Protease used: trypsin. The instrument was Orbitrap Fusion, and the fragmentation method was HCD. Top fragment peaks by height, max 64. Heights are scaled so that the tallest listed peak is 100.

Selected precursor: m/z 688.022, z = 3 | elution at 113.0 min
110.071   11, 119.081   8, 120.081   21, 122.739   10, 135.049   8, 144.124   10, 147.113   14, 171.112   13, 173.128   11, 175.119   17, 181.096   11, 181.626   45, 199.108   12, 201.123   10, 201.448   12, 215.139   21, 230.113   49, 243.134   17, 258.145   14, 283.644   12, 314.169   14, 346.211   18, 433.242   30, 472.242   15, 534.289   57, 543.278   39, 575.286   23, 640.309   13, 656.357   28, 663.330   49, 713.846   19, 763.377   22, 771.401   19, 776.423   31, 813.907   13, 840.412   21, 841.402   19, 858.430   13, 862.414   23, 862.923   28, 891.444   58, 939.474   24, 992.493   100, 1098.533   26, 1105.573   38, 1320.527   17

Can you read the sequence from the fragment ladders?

A precursor at m/z 688.022 with charge 3+ means a neutral mass of 2061.044 Da.

y ladder as read from the C-terminus, with water plus a proton (19.018) as the base:
y1 147.113: +128.095 = K
y3 346.211: +199.098 = a gap (could be A + Q, in either order)
y4 433.242: +87.031 = S
y5 534.289: +101.047 = T
y6 663.330: +129.041 = E
y7 776.423: +113.093 = L/I
y8 891.444: +115.021 = D
y9 992.493: +101.049 = T
y10 1105.573: +113.080 = L/I
The last y ion falls 956.48 short of MH+, which corresponds to unidentified residues

b fragments, read from the N-terminus, starting with one proton (1.007):
b2 230.113: +229.106 = a gap (could be Q + T, in either order)
b4 472.242: +242.129 = a gap (could be E + L/I, or K + N, in either order)
b5 543.278: +71.036 = A
b6 656.357: +113.079 = L/I
b7 771.401: +115.044 = D
b8 858.430: +87.029 = S

Across the two ladders, b 858.430 to the complement of y 1105.573: 99.06 = V

Together the steps give [229.106 Da][242.129 Da]ALDSVLTDLETS[199.098 Da]K, with each open stretch written as its mass. Any L could be I.

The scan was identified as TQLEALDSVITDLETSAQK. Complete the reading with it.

229.106 = TQ (calculated 229.106)
242.129 = LE (calculated 242.127)
199.098 = AQ (calculated 199.096)
Its calculated mass is 2061.048 Da, and the precursor gives 2061.044.

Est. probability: 99%
Fragment matches: y1 at 147.113 | y3 at 346.211 | y4 at 433.242 | y5 at 534.289 | y6 at 663.330 | y7 at 776.423 | y8 at 891.444 | y9 at 992.493 | y10 at 1105.573 | b2 at 230.113 | b4 at 472.242 | b5 at 543.278 | b6 at 656.357 | b7 at 771.401 | b8 at 858.430 | y2-17 at 258.145 | b8-18 at 840.412 | b8-17 at 841.402 | b9-18 at 939.474 | internal IT at 215.139 | internal LE at 243.134 | internal LEA at 314.169